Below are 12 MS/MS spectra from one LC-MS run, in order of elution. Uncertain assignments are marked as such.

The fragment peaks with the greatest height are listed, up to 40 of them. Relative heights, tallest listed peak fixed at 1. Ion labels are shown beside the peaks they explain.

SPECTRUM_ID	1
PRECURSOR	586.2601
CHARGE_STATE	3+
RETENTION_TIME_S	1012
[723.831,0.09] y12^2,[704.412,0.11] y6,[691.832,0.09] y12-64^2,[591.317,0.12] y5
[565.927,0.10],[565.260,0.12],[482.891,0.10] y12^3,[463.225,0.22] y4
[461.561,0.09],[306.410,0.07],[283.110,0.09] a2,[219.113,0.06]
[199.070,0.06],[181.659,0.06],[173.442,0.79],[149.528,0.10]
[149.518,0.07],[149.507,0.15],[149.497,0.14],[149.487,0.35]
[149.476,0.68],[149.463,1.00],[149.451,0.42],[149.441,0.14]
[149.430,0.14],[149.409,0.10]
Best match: M[Oxidation]YHEAEEM[Oxidation]LKSNSR (85%)
Formula: C71H113N21O27S2
Precursor error: +1.6 ppm
Species: Clostridioides difficile

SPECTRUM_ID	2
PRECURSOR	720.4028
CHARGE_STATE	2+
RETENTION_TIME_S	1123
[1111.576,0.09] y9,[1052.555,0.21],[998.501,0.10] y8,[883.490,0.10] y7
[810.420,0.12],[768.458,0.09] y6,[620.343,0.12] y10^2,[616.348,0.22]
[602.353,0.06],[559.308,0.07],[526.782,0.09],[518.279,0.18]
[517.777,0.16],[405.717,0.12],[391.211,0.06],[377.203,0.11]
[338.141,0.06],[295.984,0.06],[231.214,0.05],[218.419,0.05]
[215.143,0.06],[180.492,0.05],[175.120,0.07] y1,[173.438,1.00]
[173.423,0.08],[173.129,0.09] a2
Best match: SIKLDDKTHNLR (99%)
Formula: C61H106N20O20
Precursor error: +1.3 ppm
Species: Clostridioides difficile

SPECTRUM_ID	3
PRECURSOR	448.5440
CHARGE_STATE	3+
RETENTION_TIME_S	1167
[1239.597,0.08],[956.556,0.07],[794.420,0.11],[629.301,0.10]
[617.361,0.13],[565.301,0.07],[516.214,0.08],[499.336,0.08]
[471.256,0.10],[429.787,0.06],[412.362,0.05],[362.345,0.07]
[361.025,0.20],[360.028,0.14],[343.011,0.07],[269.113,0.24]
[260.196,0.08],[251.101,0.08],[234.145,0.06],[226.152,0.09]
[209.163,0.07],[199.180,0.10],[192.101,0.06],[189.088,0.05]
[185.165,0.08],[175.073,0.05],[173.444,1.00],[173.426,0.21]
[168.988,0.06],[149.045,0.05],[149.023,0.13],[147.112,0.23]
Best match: no reliable match

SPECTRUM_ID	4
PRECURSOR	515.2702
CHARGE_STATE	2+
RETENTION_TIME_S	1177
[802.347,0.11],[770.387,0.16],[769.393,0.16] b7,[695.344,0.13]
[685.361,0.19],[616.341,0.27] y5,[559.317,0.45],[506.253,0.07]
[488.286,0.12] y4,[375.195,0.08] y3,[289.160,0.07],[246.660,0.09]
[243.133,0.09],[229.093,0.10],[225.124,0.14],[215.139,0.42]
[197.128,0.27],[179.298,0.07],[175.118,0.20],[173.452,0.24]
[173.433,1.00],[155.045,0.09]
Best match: AVENQLNNK (85%)
Formula: C42H72N14O16
Precursor error: +0.8 ppm
Species: Clostridioides difficile

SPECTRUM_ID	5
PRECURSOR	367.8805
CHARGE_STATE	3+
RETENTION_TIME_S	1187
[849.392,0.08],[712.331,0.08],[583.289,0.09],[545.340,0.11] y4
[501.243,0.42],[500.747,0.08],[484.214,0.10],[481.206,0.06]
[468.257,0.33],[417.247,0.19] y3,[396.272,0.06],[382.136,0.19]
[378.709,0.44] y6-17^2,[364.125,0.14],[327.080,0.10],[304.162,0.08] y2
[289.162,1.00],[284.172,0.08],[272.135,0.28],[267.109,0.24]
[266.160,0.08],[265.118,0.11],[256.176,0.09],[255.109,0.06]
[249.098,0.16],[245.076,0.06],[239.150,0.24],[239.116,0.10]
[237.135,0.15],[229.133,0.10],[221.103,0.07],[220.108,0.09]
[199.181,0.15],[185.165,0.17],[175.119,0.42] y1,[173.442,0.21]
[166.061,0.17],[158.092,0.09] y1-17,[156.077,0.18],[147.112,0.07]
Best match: TNIVEKLER (75%)

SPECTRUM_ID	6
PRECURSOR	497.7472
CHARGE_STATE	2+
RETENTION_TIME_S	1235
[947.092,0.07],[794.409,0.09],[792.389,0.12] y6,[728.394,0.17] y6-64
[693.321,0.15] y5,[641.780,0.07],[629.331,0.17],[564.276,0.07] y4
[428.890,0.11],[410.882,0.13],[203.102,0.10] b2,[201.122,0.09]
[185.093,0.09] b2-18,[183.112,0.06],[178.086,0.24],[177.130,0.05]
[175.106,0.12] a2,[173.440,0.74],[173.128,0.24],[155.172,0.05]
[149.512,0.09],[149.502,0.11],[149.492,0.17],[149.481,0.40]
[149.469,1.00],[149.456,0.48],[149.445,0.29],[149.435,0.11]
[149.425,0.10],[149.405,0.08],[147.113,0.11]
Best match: TTVEEM[Oxidation]IR (75%)

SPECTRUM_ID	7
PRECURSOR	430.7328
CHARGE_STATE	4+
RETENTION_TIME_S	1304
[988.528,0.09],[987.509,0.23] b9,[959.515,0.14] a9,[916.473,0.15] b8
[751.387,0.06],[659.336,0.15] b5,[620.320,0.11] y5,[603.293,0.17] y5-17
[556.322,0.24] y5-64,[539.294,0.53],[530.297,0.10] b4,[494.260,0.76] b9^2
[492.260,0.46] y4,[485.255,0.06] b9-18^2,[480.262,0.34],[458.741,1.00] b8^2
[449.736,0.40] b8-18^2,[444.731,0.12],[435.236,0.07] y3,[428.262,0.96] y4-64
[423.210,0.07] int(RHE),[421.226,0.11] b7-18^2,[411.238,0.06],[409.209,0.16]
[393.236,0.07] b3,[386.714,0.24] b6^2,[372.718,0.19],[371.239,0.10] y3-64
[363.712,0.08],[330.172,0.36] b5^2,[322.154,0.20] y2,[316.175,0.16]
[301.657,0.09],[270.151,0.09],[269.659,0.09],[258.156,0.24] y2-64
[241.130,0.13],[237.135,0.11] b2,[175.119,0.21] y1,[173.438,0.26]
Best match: VHRHELSGALQGLM[Oxidation]R (99%)
Formula: C72H122N26O21S
Precursor error: +1.3 ppm
Species: Clostridioides difficile

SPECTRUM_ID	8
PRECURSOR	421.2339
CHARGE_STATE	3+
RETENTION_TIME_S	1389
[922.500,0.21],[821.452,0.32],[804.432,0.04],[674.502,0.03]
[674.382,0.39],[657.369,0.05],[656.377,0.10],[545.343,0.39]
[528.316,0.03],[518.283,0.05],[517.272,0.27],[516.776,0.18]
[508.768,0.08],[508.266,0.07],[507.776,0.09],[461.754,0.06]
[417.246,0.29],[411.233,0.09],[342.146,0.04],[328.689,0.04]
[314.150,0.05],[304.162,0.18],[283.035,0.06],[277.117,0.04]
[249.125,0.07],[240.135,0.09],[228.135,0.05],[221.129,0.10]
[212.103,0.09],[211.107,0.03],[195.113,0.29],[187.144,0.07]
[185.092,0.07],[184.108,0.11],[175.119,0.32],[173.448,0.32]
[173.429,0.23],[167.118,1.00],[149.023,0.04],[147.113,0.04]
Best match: not identified

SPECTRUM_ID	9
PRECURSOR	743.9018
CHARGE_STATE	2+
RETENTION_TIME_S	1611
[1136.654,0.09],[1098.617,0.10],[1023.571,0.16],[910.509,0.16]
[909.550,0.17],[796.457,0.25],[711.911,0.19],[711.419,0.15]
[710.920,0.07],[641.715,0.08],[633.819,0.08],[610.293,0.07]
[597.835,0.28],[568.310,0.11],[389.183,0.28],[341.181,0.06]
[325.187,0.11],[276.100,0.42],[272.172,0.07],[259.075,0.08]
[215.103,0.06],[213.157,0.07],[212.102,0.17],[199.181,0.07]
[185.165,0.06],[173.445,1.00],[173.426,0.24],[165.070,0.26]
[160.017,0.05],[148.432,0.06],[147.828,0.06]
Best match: unidentified

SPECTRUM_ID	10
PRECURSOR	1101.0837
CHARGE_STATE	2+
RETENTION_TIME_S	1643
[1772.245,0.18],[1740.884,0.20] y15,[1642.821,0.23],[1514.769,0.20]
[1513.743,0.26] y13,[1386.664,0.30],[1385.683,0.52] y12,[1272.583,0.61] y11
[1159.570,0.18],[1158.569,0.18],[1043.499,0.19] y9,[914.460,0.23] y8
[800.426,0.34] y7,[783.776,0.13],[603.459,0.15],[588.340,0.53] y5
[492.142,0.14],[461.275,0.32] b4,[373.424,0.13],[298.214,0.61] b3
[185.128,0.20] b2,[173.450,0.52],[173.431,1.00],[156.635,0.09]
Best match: ALLYVQKINDENPDTAIQR (99%)
Formula: C96H157N27O32
Precursor error: +1.8 ppm
Species: Clostridioides difficile

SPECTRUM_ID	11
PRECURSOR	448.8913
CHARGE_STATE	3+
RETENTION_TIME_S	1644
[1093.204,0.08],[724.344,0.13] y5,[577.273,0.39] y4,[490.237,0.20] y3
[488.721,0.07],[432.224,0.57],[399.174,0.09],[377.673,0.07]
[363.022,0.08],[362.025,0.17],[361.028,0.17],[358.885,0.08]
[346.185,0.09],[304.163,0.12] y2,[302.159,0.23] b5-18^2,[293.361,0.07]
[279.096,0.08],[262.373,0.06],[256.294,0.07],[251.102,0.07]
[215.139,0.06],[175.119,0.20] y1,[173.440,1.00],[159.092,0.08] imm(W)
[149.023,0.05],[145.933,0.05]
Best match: IKDYTFSWER (95%)
Formula: C63H89N15O18
Precursor error: +0.8 ppm
Species: Clostridioides difficile

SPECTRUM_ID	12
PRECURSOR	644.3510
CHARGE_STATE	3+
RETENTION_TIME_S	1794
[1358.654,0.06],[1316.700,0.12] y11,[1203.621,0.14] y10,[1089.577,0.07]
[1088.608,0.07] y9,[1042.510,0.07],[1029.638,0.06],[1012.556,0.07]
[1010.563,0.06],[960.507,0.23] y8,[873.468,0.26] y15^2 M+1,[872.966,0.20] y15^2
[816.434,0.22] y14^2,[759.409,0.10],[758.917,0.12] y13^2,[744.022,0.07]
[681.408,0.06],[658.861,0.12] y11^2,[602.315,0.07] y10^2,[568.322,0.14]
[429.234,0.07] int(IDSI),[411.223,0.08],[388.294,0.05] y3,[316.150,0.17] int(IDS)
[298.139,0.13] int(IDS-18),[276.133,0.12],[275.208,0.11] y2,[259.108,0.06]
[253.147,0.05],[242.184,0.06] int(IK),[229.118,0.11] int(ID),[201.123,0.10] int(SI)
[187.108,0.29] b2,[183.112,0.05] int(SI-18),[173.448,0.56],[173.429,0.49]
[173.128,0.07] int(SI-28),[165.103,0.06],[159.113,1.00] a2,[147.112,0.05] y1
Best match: SVIDSILDKADEQEIKK (99%)
Formula: C83H143N21O31
Precursor error: +2.7 ppm
Species: Clostridioides difficile

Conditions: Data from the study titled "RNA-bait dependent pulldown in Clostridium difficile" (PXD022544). The sample derives from Clostridioides difficile 630. Sample conditions: strain: 630; material: cell lysate; extract: RNA-bait pull-down eluate (streptavidin beads). Enzymatic digestion was performed using trypsin. Fragmentation was carried out by HCD, with Orbitrap Fusion as the instrument.